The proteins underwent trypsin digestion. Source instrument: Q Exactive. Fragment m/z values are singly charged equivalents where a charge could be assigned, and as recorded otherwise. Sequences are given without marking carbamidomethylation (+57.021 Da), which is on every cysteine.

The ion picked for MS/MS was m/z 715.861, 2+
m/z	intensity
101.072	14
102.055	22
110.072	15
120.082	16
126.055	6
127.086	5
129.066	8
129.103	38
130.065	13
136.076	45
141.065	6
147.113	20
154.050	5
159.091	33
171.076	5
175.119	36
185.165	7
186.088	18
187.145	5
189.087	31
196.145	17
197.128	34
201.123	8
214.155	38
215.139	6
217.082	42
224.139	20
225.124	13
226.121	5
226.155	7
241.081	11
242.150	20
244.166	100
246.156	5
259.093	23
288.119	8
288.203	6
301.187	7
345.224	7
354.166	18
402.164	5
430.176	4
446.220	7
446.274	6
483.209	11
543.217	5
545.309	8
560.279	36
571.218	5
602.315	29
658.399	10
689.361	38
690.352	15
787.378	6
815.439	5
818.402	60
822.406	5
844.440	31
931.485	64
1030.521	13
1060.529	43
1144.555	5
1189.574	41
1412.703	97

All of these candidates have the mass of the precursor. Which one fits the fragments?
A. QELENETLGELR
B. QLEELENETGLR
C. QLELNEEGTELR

B. In terms of matched b and y ions, the counts are 4 for A, 10 for B and 5 for C.

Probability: 99%
Assignments: 175.119 y1 +R, 288.203 y2 +L, 345.224 y3 +G, 446.274 y4 +T, 689.361 y6 +NE, 818.402 y7 +E, 931.485 y8 +L, 1060.529 y9 +E, 1189.574 y10 +E, 242.150 b2 +QL, 224.139 b2-H2O, 225.124 b2-NH3, 354.166 b3-NH3, 483.209 b4-NH3, 101.072 a1, 214.155 a2, 288.119 ETG internal, 402.164 NETG internal, 102.055 imm(E)